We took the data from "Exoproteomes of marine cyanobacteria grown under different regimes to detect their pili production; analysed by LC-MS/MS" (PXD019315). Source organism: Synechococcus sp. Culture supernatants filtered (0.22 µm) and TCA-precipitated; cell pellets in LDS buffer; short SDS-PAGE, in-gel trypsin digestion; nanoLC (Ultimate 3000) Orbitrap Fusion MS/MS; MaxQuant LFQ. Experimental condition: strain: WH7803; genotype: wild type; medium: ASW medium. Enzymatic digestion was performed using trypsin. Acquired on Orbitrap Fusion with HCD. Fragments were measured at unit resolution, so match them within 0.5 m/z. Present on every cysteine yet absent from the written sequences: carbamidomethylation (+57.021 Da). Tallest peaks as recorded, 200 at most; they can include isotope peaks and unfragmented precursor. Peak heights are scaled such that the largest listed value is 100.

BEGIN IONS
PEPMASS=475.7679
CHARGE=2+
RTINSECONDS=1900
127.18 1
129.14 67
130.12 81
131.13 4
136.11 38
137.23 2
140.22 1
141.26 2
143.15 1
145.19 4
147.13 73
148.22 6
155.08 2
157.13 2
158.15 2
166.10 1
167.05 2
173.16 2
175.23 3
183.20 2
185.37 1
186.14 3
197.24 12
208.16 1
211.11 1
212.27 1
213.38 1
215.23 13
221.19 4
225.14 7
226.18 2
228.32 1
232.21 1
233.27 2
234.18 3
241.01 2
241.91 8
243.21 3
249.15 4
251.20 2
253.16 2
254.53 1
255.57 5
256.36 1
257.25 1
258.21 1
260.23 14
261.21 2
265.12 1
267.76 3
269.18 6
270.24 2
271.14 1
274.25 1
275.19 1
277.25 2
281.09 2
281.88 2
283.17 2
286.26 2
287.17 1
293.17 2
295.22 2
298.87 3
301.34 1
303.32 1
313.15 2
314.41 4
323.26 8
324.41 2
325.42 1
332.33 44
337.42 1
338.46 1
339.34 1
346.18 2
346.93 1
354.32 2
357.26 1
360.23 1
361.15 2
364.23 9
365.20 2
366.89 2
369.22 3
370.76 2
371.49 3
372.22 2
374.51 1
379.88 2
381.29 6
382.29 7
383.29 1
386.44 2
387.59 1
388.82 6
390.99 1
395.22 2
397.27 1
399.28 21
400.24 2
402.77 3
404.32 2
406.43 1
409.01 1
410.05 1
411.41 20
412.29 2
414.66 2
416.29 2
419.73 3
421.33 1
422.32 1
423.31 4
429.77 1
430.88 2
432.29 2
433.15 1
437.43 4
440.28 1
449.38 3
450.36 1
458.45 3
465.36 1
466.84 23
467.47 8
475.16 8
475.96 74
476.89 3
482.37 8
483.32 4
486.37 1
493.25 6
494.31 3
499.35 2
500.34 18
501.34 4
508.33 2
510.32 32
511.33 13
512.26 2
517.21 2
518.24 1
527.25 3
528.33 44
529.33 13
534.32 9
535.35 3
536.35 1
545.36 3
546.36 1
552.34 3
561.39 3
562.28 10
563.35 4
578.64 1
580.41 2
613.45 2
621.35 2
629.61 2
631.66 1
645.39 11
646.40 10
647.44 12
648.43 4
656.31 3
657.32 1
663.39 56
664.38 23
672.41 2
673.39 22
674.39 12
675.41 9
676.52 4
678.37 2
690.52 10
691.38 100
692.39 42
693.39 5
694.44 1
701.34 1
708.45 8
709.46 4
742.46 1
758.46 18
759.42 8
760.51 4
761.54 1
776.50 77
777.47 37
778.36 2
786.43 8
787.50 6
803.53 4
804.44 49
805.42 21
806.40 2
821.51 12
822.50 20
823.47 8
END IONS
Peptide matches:
1. ELREYLK	0.99
Mods: none
Elemental formula: C43H71N11O13
Theoretical neutral mass: 949.5233 Da
Precursor error: -2.1 ppm
Share of listed intensity explained: 49%
Backbone bonds with an ion: 6 of 6
Explained peaks:
ion	m/z
b5	691.38
y1-NH3	130.12
y1	147.13
y1-H2O	129.14
b6	804.44
b4	528.33
b5 13C	692.39
Y immonium	136.11
b4-H2O	510.32
precursor-H2O^2	466.84
b5-H2O	673.39
b6 13C	805.42
b3	399.28
y6^2	411.41
a4	500.34
y2	260.23
a2	215.23
b4 13C	529.33
b4-H2O 13C	511.33
y6	821.51
y4-H2O	534.32
y5	708.45
b6-H2O	786.43
b2-H2O	225.14
b3-NH3	382.29
b3-H2O	381.29
y5 13C	709.46
y6-H2O	803.53
y3	423.31
y4	552.34
b3 13C	400.24
b3-NH3 13C	383.29